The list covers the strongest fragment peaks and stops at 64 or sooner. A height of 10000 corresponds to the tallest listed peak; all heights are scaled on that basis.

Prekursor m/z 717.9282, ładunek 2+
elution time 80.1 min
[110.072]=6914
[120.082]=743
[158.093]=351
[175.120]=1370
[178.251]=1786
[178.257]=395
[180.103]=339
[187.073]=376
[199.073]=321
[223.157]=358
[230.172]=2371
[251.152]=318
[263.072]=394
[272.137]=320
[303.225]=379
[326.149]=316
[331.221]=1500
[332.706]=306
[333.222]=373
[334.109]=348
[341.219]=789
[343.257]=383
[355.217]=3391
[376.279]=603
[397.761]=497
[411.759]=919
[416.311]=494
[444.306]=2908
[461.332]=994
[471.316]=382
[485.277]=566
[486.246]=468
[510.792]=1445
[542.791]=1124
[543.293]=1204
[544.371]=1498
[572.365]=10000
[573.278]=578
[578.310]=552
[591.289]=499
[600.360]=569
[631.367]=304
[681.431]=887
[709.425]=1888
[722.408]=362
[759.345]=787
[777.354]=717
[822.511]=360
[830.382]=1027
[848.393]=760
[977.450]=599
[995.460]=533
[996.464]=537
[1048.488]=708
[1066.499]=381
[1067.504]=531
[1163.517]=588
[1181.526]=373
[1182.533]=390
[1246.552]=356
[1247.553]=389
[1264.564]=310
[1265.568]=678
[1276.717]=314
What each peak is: whole tag (230.172); b1 (343.257); y1 (376.279); b2 (471.316); a3 (572.365); b3 (600.360); y4 (722.408)
Shortlist:
  [TMT6plex]-LQEISGW[Oxidation]K[TMT6plex] [low, 40%]
Observed mass: 1433.842 Da

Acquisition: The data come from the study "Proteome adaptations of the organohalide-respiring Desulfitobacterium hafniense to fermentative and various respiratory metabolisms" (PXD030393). Species: Desulfitobacterium hafniense DCB-2. The sample: strain: DCB-2; material: cells; extract: OFF-Gel peptide fraction; fraction: 04. Digestion of the proteins employed trypsin. MS2 spectra: HCD, acquired on Orbitrap Fusion Lumos.